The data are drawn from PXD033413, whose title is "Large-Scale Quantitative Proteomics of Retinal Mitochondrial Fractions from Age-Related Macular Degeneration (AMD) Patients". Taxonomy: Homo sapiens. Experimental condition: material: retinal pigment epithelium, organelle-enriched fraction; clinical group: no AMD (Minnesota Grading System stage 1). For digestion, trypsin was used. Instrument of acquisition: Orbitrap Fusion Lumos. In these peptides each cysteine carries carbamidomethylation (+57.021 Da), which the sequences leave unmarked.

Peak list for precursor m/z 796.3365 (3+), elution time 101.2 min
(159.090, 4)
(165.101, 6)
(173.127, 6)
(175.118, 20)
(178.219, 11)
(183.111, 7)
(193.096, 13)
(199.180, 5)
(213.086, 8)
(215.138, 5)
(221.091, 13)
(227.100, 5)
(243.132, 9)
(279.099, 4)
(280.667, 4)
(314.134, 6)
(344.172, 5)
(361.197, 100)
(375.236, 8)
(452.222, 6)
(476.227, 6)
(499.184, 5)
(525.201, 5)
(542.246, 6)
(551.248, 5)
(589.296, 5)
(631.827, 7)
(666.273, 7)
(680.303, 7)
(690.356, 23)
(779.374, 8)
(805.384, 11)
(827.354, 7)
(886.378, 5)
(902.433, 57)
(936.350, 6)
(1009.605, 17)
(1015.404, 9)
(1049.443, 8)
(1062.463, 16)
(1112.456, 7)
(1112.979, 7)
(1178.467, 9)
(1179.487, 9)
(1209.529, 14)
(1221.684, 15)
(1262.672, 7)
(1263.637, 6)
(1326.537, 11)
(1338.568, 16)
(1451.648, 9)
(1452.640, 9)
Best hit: YGYDGQDHLEFCPDTLDWR
Confidence in the match: very strong, 99%
Modifications: only the fixed ones
Molecular formula: C106H143N27O35S
Error: -3.5 ppm
Matched intensity: 66%
Backbone bonds with an ion: 13 of 18
Protein's organism: Homo sapiens
Stretches of unproven order: Y3-D4, G5-H8, T15-L16
Fragment annotation: 159.090 is immonium W, 175.118 is y1, 193.096 is a2, 213.086 is int. PD, 215.138 is int. TL, 221.091 is b2, 243.132 is int. LE, 279.099 is int. YD, 314.134 is int. PDT, 344.172 is y2-NH3, 361.197 is y2, 476.227 is y3, 499.184 is b4, 542.246 is int. PDTLD, 690.356 is y5, 805.384 is y6, 902.433 is y7, 936.350 is b8, 1049.443 is b9, 1062.463 is y8, 1112.456 is y18 2+, 1178.467 is b10, 1209.529 is y9, 1338.568 is y10, 1451.648 is y11, 1452.640 is y11 iso1